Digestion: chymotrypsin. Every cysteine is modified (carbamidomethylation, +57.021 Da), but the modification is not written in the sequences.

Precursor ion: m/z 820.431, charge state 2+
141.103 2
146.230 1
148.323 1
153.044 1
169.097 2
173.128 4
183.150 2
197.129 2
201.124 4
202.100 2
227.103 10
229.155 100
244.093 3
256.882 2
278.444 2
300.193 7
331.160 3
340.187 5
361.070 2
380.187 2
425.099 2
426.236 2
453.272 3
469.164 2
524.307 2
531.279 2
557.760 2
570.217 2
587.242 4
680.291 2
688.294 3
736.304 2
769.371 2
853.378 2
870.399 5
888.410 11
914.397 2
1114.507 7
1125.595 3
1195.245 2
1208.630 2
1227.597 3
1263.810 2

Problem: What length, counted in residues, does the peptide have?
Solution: 15 residues long.

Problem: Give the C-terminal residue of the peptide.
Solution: Residue: leucine or isoleucine (L/I).

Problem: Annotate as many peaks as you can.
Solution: 229.155 [y2], 300.193 [y3], 201.124 [b2], 531.279 [b5], 888.410 [b8], 1114.507 [b10], 1227.597 [b11], 870.399 [b8-H2O], 173.128 [a2], 141.103 [internal AP-CO], 169.097 [internal AP], 227.103 [internal EP], 244.093 [internal NE], 331.160 [internal TTQ], 340.187 [internal PEL], 453.272 [internal PELL], 524.307 [internal PELLA]

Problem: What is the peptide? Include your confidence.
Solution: TVTTQNNEPELLAPL
Posterior probability: 0.99

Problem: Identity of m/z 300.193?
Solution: m/z 300.193: y3, the last 3 residues (APL), charge 1+.